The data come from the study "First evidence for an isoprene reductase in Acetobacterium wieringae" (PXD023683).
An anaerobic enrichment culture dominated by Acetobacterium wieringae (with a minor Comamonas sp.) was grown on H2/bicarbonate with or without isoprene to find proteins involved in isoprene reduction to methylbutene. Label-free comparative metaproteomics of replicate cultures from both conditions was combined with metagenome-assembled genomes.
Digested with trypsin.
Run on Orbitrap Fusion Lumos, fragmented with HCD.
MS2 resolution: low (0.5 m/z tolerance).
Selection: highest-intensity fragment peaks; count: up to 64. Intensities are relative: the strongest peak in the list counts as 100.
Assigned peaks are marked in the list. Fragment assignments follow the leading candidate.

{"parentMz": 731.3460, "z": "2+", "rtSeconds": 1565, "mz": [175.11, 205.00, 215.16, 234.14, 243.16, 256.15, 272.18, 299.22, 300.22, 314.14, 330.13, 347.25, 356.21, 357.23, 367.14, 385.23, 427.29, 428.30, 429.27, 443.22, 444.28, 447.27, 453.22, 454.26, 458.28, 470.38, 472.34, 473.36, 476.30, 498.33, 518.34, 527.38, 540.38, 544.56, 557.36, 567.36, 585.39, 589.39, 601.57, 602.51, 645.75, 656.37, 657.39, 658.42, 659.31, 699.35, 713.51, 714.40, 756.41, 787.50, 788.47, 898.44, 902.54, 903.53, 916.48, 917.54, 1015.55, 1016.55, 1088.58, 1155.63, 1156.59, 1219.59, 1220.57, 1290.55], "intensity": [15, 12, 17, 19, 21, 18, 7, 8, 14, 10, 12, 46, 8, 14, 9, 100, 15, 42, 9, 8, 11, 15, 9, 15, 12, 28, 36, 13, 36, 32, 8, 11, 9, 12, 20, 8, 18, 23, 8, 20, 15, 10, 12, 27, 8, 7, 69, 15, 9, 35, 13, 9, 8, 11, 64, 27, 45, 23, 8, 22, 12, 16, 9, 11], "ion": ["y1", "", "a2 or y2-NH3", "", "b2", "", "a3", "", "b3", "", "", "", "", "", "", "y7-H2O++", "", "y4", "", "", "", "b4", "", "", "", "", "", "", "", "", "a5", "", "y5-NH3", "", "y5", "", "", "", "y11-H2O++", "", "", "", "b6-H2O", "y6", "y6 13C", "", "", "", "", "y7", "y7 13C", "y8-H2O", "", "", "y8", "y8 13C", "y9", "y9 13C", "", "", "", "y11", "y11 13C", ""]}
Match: LEGM(+15.99)VEETEPVGR
Reliability: almost certain, 99%
Mods: oxidation on M4
Elemental formula: C60H100N16O24S
Explained intensity: 46%
Bond coverage: 9 of 12
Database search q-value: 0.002
Measured neutral mass: 1460.677 Da